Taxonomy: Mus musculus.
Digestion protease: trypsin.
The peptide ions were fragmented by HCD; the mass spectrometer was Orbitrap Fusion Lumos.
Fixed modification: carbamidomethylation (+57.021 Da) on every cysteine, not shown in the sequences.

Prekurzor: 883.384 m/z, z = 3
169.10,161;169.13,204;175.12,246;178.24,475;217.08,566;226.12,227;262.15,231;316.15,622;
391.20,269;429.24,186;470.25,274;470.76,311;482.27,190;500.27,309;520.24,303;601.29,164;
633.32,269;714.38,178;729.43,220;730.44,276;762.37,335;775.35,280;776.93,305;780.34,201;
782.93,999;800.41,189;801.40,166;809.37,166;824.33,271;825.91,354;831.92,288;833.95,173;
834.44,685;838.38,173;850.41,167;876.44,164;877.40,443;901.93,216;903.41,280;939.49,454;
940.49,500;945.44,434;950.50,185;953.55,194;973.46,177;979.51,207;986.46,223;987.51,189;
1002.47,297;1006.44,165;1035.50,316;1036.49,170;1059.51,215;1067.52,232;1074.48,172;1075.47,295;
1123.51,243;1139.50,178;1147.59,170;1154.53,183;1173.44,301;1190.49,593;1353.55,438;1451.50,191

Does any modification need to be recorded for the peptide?
Modified: yes (phosphorylation on S15).

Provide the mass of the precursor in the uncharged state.
Neutral mass: 2647.130 Da; formula: (m/z − 1.00728) × 3.

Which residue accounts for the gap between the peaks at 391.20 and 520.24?
They sit 129.04 apart, and that matches glutamate (E) (residue mass 129.04).

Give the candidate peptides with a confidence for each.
{"SEVIAVEESGPVYDS[Phospho]EDELEESR": 0.99}

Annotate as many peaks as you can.
175.12: y1
217.08: b2
262.15: y2
316.15: b3
391.20: y3
429.24: b4
482.27: b5-H2O
500.27: b5
520.24: y4
633.32: y5
762.37: y6
824.33: y13++
877.40: y7
1006.44: y8
1075.47: y9-H3PO4
1173.44: y9
1190.49: y10-H3PO4
1353.55: y11-H3PO4